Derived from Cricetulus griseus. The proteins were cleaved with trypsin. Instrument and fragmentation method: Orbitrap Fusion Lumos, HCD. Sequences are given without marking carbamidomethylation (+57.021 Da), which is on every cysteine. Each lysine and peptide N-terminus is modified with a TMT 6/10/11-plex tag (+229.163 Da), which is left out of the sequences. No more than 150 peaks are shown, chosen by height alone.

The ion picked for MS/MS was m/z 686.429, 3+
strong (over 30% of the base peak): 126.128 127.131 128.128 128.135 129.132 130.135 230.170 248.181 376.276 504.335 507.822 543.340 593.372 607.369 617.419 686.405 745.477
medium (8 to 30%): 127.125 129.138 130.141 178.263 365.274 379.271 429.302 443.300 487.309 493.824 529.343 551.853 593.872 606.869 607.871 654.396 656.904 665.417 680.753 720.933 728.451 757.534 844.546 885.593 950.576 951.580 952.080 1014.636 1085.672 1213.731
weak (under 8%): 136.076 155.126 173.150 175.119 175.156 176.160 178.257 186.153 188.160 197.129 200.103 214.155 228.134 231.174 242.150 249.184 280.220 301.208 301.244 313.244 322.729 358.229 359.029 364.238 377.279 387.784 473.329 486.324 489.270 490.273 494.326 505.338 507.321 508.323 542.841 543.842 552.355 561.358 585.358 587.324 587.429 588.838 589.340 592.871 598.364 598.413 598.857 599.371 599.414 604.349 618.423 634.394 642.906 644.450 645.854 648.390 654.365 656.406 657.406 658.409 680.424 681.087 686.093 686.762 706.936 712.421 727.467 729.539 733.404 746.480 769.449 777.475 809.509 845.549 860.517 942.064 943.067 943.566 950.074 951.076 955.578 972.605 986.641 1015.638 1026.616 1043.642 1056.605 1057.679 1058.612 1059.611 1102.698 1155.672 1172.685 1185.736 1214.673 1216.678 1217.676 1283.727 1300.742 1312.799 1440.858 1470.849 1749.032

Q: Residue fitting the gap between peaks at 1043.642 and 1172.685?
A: The residue matching the gap of 129.043 is glutamate (E), residue mass 129.043.

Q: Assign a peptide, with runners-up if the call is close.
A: KGIQEAQVQLQK
Conf.: confident, 99%

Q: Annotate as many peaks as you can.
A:
376.28: y(1)
504.34: y(2)
617.42: y(3)
745.48: y(4)
844.55: y(5)
972.61: y(6)
1043.64: y(7)
1172.69: y(8)
1300.74: y(9)
1470.85: y(11)
587.43: b(1)
644.45: b(2)
322.73: b(2)++
757.53: b(3)
379.27: b(3)++
885.59: b(4)
443.30: b(4)++
1014.64: b(5)
507.82: b(5)++
1085.67: b(6)
543.34: b(6)++
1213.73: b(7)
607.37: b(7)++
1312.80: b(8)
656.90: b(8)++
1440.86: b(9)
720.93: b(9)++
777.48: b(10)++
486.32: y(2)-H2O
487.31: y(2)-NH3
727.47: y(4)-H2O
728.45: y(4)-NH3
955.58: y(6)-NH3
1026.62: y(7)-NH3
1283.73: y(9)-NH3
598.36: b(7)-H2O++
598.86: b(7)-NH3++
648.39: b(8)-NH3++
712.42: b(9)-NH3++
729.54: a(3)
986.64: a(5)
1057.68: a(6)
1185.74: a(7)
680.42: precursor-H2O+++
680.75: precursor-NH3+++
200.10: int(AQ)
214.16: int(IQ-CO)
228.13: int(QV)
242.15: int(IQ)
230.17: intact tag
126.13: reporter ion
127.13: reporter ion
127.13: reporter ion
128.13: reporter ion
128.14: reporter ion
129.13: reporter ion
129.14: reporter ion
130.14: reporter ion
130.14: reporter ion
231.17: intact tag 13C
377.28: y(1) 13C
505.34: y(2) 13C
508.32: b(5)++ 13C
543.84: b(6)++ 13C
607.87: b(7)++ 13C
618.42: y(3) 13C
657.41: b(8)++ 13C
681.09: precursor-NH3+++ 13C
746.48: y(4) 13C
845.55: y(5) 13C
1015.64: b(5) 13C

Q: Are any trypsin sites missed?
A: Cleavage was missed after K1, for a total of 1.

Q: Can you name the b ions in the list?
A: b1, b2, b3, b4, b5, b6, b7, b8, b9 and b10.

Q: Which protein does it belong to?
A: Pyridoxal-dependent decarboxylase domain-containing protein 1 (H671_1g2072, A0A061IPF9), residues 615 to 626; the same sequence is also encoded elsewhere (other genes: 4).

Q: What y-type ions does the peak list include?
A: y1, y2, y3, y4, y5, y6, y7, y8, y9 and y11.